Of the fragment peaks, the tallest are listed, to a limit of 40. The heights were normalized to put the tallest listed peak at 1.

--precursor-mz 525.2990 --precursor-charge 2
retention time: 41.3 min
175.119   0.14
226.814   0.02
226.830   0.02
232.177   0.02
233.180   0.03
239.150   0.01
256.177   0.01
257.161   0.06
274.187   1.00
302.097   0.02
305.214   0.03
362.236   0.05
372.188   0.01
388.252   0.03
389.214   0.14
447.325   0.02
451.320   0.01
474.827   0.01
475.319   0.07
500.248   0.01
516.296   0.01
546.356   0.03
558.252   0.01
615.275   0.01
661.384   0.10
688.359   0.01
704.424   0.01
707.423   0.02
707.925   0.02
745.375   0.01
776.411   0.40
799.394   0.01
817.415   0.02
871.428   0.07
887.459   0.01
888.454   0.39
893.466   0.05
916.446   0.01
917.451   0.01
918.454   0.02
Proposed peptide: [TMTpro]-GIADDVR
How sure: very strong
Calculated mass: 1048.5838 Da
Error: -0.3 ppm
Bond coverage: 6 of 6
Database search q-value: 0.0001
Neutral mass: 1048.583 Da
Order not fixed by the main ion series: none
Assigned peaks: 175.119 -> y1 | 274.187 -> y2 | 389.214 -> y3 | 688.359 -> y6 | 362.236 -> b1 | 475.319 -> b2 | 546.356 -> b3 | 661.384 -> b4 | 776.411 -> b5 | 256.177 -> y2-H2O | 257.161 -> y2-NH3 | 372.188 -> y3-NH3 | 558.252 -> y5-NH3 | 447.325 -> a2 | 516.296 -> precursor-H2O++ | 302.097 -> internal-ADD | 305.214 -> cleaved tag

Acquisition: For digestion, trypsin was used. Instrument | Orbitrap Fusion Lumos.